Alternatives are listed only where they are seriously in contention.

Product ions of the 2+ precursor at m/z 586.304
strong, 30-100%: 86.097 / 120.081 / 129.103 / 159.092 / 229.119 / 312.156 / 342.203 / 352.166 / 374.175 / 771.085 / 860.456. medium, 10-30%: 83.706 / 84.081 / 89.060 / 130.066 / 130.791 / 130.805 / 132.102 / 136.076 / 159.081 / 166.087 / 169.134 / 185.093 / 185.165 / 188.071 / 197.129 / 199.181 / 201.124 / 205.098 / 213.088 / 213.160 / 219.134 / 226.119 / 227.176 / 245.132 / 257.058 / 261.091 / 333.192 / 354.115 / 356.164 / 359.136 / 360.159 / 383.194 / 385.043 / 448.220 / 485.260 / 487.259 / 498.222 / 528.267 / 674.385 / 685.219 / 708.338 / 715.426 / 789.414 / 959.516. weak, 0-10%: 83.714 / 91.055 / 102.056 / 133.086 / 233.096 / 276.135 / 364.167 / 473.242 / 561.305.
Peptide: DPVADLLDKW (prob. 99%)
Chemical formula: C54H82N12O17 | Theoretical neutral mass: 1170.5921 Da | Backbone bonds with an ion: 8 of 9 | Source protein: Carboxy-terminal domain RNA polymerase II polypeptide A small phosphatase 1 (CTDSP1, Q9GZU7) | Location: 160-169 | Measured neutral mass: 1170.593 Da
Peak assignments: 205.098 y1+, 333.192 y2+, 448.220 y3+, 561.305 y4+, 674.385 y5+, 789.414 y6+, 860.456 y7+, 959.516 y8+, 213.088 b2+, 312.156 b3+, 383.194 b4+, 498.222 b5+, 185.093 a2+, 342.203 internal DLL, 84.081 imm K-NH3, 86.097 imm L/I, 159.092 imm W

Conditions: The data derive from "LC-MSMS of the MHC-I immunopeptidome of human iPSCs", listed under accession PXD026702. The sample originates from Homo sapiens. Experimental condition: strain: Fibro-iPSC; material: cells; treatment: interferon gamma; dose: 40 ng/mL; time: 72 hours; extract: MHC class I immunoprecipitation (W6/32). The experiment did not involve protease digestion of the sample. Instrument used: Q Exactive HF.